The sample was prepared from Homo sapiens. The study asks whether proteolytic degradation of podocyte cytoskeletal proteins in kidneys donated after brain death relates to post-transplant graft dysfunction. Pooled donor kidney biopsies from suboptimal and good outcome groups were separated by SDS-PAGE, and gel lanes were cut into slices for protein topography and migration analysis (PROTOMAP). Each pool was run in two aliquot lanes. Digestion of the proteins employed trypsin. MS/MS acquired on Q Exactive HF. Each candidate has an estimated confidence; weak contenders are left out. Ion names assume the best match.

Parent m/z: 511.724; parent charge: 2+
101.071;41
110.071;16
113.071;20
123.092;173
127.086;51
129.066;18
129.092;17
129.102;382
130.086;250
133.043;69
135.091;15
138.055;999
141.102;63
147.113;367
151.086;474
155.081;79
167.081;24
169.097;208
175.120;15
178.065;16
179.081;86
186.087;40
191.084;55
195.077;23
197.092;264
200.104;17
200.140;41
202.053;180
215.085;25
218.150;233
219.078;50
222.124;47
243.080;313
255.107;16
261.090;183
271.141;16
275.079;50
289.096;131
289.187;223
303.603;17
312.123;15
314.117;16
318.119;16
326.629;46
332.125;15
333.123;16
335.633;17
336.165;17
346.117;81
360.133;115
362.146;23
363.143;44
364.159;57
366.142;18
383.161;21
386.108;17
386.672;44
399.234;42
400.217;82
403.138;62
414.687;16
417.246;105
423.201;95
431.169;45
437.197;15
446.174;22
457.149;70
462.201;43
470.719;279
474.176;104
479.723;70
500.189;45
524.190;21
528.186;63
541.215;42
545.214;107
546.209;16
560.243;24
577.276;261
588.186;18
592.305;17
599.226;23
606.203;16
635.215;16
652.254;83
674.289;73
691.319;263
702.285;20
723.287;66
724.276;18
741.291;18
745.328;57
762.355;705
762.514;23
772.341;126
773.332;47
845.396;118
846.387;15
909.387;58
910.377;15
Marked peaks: 147.113 is y1, 218.150 is y2, 289.187 is y3, 417.246 is y4, 577.276 is y5, 691.319 is y6, 762.355 is y7, 909.387 is y8, 261.090 is b2, 332.125 is b3, 446.174 is b4, 606.203 is b5, 129.102 is y1-H2O, 130.086 is y1-NH3, 200.140 is y2-H2O, 399.234 is y4-H2O, 400.217 is y4-NH3, 674.289 is y6-NH3, 745.328 is y7-NH3, 845.396 is y8-CH4SO, 197.092 is b2-CH4SO, 243.080 is b2-H2O, 314.117 is b3-H2O, 588.186 is b5-H2O, 479.723 is precursor-CH4SO++, 271.141 is internal QAA, 333.123 is internal M(+15.99)AN, 346.117 is internal ANC(+57.02), 360.133 is internal C(+57.02)QA, 403.138 is internal NC(+57.02)Q, 431.169 is internal C(+57.02)QAA, 474.176 is internal ANC(+57.02)Q, 101.071 is Imm-Q, 133.043 is Imm-C(cam)
Candidate: (+42.01)-AM(+15.99)ANC(+57.02)QAAK [0.90]
Modifications: acetylation on the N-terminus, oxidation on M2 and carbamidomethylation on C5; Elemental formula: C39H67N13O15S2; Theoretical neutral mass: 1021.4321 Da; Bonds covered: 8 of 8; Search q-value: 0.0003; Protein match: Fructose-bisphosphate aldolase B (ALDOB, P05062); Taxon: Homo sapiens; Measured neutral mass: 1021.433 Da